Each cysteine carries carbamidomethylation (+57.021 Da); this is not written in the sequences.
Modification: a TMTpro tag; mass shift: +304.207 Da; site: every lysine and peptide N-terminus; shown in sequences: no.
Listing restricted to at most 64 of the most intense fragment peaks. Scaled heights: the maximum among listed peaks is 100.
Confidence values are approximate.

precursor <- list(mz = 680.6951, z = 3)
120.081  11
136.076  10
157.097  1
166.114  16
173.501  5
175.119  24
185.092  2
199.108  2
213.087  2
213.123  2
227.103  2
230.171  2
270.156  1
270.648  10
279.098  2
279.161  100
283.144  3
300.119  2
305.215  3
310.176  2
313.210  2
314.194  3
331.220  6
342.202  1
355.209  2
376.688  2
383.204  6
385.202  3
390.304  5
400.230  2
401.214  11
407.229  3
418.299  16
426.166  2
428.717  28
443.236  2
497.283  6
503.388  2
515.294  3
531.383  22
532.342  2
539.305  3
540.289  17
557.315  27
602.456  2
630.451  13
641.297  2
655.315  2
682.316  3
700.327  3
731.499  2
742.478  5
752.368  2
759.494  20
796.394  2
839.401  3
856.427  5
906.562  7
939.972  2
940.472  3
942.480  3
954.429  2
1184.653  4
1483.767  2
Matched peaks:
- 120.081: imm. F
- 136.076: imm. Y
- 157.097: int. SP-CO
- 166.114: y2 2+
- 175.119: y1
- 185.092: int. SP
- 199.108: int. PE-CO
- 213.087: int. PD
- 227.103: int. PE
- 270.156: y4-H2O 2+
- 270.648: y4-NH3 2+
- 279.098: int. YD
- 279.161: y4 2+
- 300.119: int. DSP
- 305.215: whole tag
- 313.210: y2-H2O
- 314.194: y2-NH3
- 331.220: y2
- 342.202: int. LVE
- 376.688: y6-NH3 2+
- 383.204: int. PER
- 385.202: y6 2+
- 390.304: a1
- 418.299: b1
- 426.166: int. FYD
- 428.717: y7 2+
- 443.236: y3-NH3
- 503.388: a2
- 531.383: b2
- 539.305: y4-H2O
- 540.289: y4-NH3
- 557.315: y4
- 602.456: a3
- 630.451: b3
- 641.297: y10 2+
- 655.315: y5-NH3
- 731.499: a4
- 752.368: y6-NH3
- 759.494: b4
- 839.401: y7-NH3
- 856.427: y7
- 906.562: b5
- 954.429: y8-NH3
- 1184.653: b7
- 1483.767: b10
ID: LLVEFYDSPDPERR [secure, 99%]
PTMs: only the fixed ones; Elemental formula: C86[13C]7H143N21[15N]2O28; Calculated monoisotopic mass: 2039.0648 Da; Bonds covered: 10 of 13; Source protein: 1-acylglycerol-3-phosphate O-acyltransferase 5 (Agpat5, A0ABK0M2Y8); Residues: 292-305; Organism: Rattus norvegicus; Measured neutral mass: 2039.063 Da; Stretches of unproven order: Y6-D7, P9-D10, P11-E12

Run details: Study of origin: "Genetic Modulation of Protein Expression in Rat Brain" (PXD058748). Species sampled: Rattus norvegicus. Experimental condition: material: whole brain. For digestion, trypsin was used. The measurements used Orbitrap Fusion as the mass spectrometer and HCD for fragmentation.